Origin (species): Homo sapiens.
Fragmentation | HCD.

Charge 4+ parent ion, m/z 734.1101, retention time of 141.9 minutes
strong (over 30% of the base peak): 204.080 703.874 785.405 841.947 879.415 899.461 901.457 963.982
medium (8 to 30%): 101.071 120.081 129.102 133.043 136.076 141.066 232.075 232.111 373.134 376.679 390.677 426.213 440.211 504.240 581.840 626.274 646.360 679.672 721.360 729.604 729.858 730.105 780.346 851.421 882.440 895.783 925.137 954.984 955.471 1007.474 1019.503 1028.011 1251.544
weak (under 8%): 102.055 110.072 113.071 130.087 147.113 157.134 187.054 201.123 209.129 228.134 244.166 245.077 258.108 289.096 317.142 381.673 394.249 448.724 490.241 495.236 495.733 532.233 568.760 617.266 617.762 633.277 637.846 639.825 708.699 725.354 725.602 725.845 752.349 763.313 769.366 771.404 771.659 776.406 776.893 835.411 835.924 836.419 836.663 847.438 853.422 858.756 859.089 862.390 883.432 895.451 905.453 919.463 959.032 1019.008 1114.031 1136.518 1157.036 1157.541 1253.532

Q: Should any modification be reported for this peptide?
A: Reportable modification: yes; carbamidomethylation on C1.

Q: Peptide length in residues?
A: A total of 25 residues.

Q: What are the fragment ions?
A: 101.071 imm. Q; 102.055 imm. E; 120.081 imm. F; 129.102 y1-18; 130.087 y1-17; 133.043 a1; 136.076 imm. Y; 147.113 y1; 201.123 y2-17; 204.080 a2; 228.134 internal VQ; 232.075 b2; 245.077 internal ED; 258.108 b5-17^2+; 289.096 b3; 317.142 b6^2+; 373.134 internal QED; 381.673 b7-18^2+; 390.677 b7^2+; 394.249 y7^2+; 440.211 b8^2+; 495.236 b9-18^2+; 504.240 b9^2+; 532.233 b5; 568.760 b10^2+; 581.840 y10^2+; 617.266 b11-18^2+; 617.762 b11-17^2+; 626.274 b11^2+; 633.277 b6; 637.846 y11-17^2+; 646.360 y11^2+; 703.874 y12^2+; 729.604 precursor-18^4+; 729.858 precursor-17^4+; 730.105 precursor-17^4+ isotope; 752.349 a7; 763.313 b7-17; 776.406 y13-18^2+; 776.893 y13-17^2+; 780.346 b7; 785.405 y13^2+; 841.947 y14^2+; 851.421 a8; 862.390 b8-17; 879.415 b8; 899.461 y15^2+; 901.457 y23^3+; 925.137 y24^3+; 954.984 y16-18^2+; 955.471 y16-17^2+; 963.982 y16^2+; 1007.474 b9; 1019.008 y17-18^2+; 1019.503 y17-17^2+; 1028.011 y17^2+; 1136.518 b10; 1251.544 b11

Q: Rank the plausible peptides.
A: C[Carbamidomethyl]AGSRTFVQEDIYDEFVERSVARAK
Confidence: confident, 99%

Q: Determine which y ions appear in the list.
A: y1, y7, y10, y11, y12, y13, y14, y15, y16, y17, y23 and y24.

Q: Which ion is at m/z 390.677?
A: The peak at m/z 390.677 comes from b7^2+, that is, the first 7 residues (CAGSRTF), charge 2+.